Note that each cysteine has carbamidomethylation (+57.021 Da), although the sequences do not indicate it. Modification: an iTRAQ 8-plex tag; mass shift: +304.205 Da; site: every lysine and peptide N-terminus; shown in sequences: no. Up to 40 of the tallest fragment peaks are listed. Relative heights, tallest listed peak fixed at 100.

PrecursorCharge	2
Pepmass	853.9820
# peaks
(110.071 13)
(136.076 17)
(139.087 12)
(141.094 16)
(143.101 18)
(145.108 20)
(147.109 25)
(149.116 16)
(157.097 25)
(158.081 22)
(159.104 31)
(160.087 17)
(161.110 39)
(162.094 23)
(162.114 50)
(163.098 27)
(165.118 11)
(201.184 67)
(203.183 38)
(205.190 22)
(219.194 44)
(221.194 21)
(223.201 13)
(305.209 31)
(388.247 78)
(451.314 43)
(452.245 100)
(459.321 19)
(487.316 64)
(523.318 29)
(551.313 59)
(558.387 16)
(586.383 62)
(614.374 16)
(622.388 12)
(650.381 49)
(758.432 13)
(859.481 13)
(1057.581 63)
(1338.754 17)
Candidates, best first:
1. M(ox)VVPTTGSYK: confident
Theoretical neutral mass: 1705.9534 Da
Precursor mass error: -2.3 ppm
Cleavages seen: 7 of 9
Species: Phaeodactylum tricornutum
Neutral mass: 1705.949 Da
Residues the ladder does not order: P4-T5, G7-S8
Ion assignments: y1 at 451.31; y2 at 614.37; y4 at 758.43; y5 at 859.48; y7 at 1057.58; b1 at 452.25; b2 at 551.31; b3 at 650.38; b2-CH4SO at 487.32; b3-CH4SO at 586.38; a2 at 523.32; a3 at 622.39; imm. Y at 136.08; intact tag at 305.21

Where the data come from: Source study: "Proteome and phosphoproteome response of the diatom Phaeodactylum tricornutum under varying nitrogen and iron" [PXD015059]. The biological source of the sample is Phaeodactylum tricornutum. Conditions of this sample: material: cells. Digestion was done with trypsin. What were the spectra measured on? LTQ Orbitrap Velos.